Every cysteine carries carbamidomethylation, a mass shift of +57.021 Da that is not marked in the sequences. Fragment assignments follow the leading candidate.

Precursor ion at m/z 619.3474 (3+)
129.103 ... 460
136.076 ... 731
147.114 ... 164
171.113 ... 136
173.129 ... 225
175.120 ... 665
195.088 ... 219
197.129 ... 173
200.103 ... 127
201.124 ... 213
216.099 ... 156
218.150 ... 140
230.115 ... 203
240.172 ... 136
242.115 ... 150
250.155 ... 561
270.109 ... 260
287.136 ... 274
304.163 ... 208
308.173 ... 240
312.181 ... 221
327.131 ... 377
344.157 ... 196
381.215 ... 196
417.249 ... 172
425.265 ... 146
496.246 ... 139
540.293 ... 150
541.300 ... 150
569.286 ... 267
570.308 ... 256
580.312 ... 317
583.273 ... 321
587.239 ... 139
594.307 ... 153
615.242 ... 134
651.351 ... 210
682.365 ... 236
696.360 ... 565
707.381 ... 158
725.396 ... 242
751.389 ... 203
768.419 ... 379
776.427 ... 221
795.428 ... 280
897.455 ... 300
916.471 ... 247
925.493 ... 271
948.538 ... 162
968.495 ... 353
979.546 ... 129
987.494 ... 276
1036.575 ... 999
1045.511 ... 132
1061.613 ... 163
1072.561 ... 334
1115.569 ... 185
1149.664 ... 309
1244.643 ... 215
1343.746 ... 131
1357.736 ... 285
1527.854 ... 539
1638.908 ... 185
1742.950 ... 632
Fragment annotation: 1036.575 = y10, 136.076 = Y immonium, 1742.950 = y17, 696.360 = y6, 1527.854 = y15, 129.103 = y1-H2O, 583.273 = y5, 1149.664 = y11, 795.428 = y7, 287.136 = int. SQA, 308.173 = int. LGH, 173.129 = a2, 201.124 = b2, 381.215 = y3, 1638.908 = b16, 147.114 = y1, 1061.613 = b11, 948.538 = b10, 707.381 = b7, 218.150 = y2, 496.246 = y4, 1343.746 = y13, 979.546 = y9
ID: ISQALGHIGALVLSDYAK (confident)
Modifications: none
Chemical formula: C84H138N22O25
Cleavages seen: 15 of 17
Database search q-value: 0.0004
Source protein: Bifunctional protein HldE (hldE, A0A7H8UCX4)
Stretches of unproven order: A4-L5, G6-H7

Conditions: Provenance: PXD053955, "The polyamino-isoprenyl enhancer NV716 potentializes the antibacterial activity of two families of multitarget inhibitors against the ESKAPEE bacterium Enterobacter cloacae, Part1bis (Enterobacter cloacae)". Sample from Enterobacter cloacae. Experimental condition: strain: ATCC 23355; material: cell lysate; extract: streptavidin enrichment of click-labelled proteins. Digestion was done with trypsin. Instrument: Q Exactive Plus. The peak lists were processed by MaxQuant, which moves fragments of known charge to their 1+ m/z.